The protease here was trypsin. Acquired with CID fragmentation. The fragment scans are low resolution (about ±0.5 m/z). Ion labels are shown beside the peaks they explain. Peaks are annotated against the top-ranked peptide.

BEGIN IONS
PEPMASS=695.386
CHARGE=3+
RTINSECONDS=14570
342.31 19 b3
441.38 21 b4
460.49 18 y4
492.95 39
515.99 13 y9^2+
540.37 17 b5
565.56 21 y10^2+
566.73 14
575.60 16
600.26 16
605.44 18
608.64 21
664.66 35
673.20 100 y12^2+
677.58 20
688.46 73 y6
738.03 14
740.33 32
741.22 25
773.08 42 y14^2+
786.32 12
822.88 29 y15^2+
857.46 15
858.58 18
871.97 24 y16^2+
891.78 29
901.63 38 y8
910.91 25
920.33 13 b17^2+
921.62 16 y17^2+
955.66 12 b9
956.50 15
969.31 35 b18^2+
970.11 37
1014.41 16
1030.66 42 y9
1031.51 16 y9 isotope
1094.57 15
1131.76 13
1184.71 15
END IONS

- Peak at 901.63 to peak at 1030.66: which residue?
  It works out to 129.03, which fits glutamate (E) (residue mass 129.04).

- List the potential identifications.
  - IEVVVAESQVENVIDTIVK (0.99)